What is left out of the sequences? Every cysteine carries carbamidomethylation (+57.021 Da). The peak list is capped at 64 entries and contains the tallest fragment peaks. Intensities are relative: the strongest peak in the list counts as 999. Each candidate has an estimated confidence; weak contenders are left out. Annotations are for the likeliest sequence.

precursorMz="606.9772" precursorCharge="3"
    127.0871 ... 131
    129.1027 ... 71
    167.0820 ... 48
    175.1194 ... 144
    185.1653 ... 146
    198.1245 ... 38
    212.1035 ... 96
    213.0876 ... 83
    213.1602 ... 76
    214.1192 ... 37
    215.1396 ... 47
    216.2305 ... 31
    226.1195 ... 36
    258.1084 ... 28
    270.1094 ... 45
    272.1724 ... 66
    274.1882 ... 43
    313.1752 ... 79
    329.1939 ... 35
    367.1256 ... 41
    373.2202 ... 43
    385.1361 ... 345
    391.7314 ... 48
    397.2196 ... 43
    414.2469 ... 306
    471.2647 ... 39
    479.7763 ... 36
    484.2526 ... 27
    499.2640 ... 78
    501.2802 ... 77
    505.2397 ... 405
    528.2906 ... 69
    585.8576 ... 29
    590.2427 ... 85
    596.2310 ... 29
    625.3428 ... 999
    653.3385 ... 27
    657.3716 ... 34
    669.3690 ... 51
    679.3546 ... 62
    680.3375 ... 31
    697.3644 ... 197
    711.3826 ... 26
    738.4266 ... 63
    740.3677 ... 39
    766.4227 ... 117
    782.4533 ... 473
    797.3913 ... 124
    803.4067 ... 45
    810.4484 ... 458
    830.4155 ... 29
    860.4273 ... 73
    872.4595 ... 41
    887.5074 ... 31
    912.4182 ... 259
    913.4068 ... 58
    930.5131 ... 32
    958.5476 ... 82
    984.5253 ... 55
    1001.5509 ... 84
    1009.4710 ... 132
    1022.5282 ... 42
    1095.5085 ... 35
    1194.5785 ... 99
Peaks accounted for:
175.1194,y(1) +R
414.2469,y(4) +PAA
528.2906,y(5) +N
625.3428,y(6) +P
313.1752,y(6)^2
740.3677,y(7) +D
797.3913,y(8) +G
912.4182,y(9) +N[Deamidated]
1009.4710,y(10) +P
505.2397,y(10)^2
803.4067,y(15)^2
860.4273,y(16)^2 +N
214.1192,b(2) +VN
499.2640,b(4) +ER
697.3644,b(6) +PT
810.4484,b(7) +L
1022.5282,b(9) +PN[Deamidated]
1194.5785,b(11) +GD
397.2196,y(4)-NH3
679.3546,b(6)-H2O
680.3375,b(6)-NH3
471.2647,a(4)
669.3690,a(6)
782.4533,a(7)
212.1035,internal-PN
213.0876,internal-PN[Deamidated]
215.1396,internal-TL
270.1094,internal-PN[Deamidated]G
385.1361,internal-PN[Deamidated]GD
484.2526,internal-ERPT
596.2310,internal-PN[Deamidated]GDPN
Leading candidate: VNERPTLPN[Deamidated]GDPNPAAR
Probability: 99%
Modifications: deamidation on N9; Monoisotopic mass: 1817.9020 Da; Precursor error: +4.3 ppm; Intensity explained: 73%; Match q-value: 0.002; Protein match: PBP domain-containing protein (NITINOP_1683, A0A0S4KYC1); Position in protein: 119-135; Species: Candidatus Nitrospira

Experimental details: The sample was taken from Candidatus Nitrospira inopinata. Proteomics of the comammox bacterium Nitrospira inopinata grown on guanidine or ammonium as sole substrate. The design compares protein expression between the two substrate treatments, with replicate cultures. Proteolysis was carried out with trypsin. Precursors were fragmented using HCD; instrument: Q Exactive HF.